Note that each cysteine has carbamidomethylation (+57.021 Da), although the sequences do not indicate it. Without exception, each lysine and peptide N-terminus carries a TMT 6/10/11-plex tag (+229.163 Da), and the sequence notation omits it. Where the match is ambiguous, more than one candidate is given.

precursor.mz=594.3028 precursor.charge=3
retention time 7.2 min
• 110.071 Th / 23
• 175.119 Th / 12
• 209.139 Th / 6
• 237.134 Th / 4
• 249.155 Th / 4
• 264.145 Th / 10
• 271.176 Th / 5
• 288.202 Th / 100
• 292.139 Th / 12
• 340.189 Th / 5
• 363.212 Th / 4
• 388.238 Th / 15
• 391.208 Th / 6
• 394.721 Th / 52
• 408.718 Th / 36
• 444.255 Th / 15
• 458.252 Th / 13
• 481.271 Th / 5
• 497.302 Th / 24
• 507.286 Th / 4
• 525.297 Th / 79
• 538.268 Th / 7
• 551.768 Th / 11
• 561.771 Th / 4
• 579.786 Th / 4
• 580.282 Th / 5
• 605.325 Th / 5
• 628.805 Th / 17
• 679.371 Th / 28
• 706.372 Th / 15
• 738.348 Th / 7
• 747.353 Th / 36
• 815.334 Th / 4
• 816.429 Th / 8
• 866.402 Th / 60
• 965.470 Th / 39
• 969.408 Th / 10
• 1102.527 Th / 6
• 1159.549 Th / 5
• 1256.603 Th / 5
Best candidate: GTHPGHVCTTTDLR
Match confidence: firm, 99%
Competing matches: -
Modified residues: only the fixed ones | Bonds covered: 10 of 13 | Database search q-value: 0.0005 | Protein's organism: Chaetomium thermophilum | Neutral mass: 1779.887 Da | Residues the ladder does not order: G1-T2, T10-D12
Labelled peaks: 175.119 = y1+; 288.202 = y2+; 605.325 = y5+; 706.372 = y6+; 866.402 = y7+; 965.470 = y8+; 1102.527 = y9+; 551.768 = y9++; 1159.549 = y10+; 580.282 = y10++; 1256.603 = y11+; 628.805 = y11++; 388.238 = b2+; 525.297 = b3+; 679.371 = b5+; 340.189 = b5++; 816.429 = b6+; 408.718 = b6++; 458.252 = b7++; 538.268 = b8++; 747.353 = b12++; 271.176 = y2-NH3+; 507.286 = b3-H2O+; 579.786 = b9-H2O++; 738.348 = b12-H2O++; 497.302 = a3+; 209.139 = int. HV-CO; 237.134 = int. HV; 292.139 = int. HPG; 391.208 = int. PGHV; 110.071 = immonium H

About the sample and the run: Sample source (organism): Thermochaetoides thermophila. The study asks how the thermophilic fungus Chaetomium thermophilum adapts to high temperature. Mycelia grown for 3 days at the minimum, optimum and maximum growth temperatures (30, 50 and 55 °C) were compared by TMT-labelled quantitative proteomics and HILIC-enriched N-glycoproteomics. Recorded for this sample: strain: CGMCC 3.17990; material: mycelium; medium: CCM medium; time: 3 days growth; temperature: 30, 50 and 55 °C mixed in one TMT set; fraction: 16. Digest: trypsin. Note that the data were acquired on Q Exactive Plus with HCD fragmentation.